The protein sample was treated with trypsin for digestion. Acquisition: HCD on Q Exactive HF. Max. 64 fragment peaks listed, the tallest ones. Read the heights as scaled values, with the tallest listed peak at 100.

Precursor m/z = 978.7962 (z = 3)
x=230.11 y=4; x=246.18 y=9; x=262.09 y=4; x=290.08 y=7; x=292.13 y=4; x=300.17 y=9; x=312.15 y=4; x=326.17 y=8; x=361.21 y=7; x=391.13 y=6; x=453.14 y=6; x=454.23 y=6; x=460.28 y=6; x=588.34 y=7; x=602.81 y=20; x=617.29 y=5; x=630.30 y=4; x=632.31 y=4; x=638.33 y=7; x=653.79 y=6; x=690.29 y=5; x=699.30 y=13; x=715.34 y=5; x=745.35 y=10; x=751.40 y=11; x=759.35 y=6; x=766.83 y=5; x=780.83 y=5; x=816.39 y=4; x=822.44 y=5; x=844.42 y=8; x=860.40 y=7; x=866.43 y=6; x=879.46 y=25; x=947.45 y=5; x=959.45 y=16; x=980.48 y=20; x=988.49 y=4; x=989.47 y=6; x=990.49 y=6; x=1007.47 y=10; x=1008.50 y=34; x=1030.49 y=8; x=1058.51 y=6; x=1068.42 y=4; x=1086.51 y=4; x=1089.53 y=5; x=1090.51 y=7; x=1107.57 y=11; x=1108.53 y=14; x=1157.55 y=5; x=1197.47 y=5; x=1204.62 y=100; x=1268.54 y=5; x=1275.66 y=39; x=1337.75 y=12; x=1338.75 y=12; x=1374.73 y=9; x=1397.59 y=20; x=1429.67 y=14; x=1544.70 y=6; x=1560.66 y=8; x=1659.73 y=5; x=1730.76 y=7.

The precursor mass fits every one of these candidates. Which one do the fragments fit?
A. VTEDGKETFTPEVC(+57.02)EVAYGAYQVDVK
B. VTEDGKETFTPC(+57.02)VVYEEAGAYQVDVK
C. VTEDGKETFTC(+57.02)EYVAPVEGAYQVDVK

Answer: C
The b and y ions that match come to 12 for A, 12 for B and 25 for C.

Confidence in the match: firm
Fragment annotation: y2+ 246.18 | y3+ 361.21 | y4+ 460.28 | y5+ 588.34 | y6+ 751.40 | y7+ 822.44 | y8+ 879.46 | y9+ 1008.50 | y10+ 1107.57 | y11+ 1204.62 | y11++ 602.81 | y12+ 1275.66 | y12++ 638.33 | y13+ 1374.73 | b6+ 630.30 | b7+ 759.35 | b8+ 860.40 | b9+ 1007.47 | b11+ 1268.54 | b12+ 1397.59 | b12++ 699.30 | b13+ 1560.66 | b13++ 780.83 | b14+ 1659.73 | b15+ 1730.76 | y9-H2O+ 990.49 | b3-H2O+ 312.15 | b10-H2O+ 1090.51 | b12-H2O++ 690.29 | internal TC(+57.02) 262.09 | internal C(+57.02)E 290.08 | internal YQ 292.13 | internal PVE 326.17 | internal TC(+57.02)E 391.13 | internal C(+57.02)EY 453.14 | internal PVEGA 454.23 | internal PVEGAY 617.29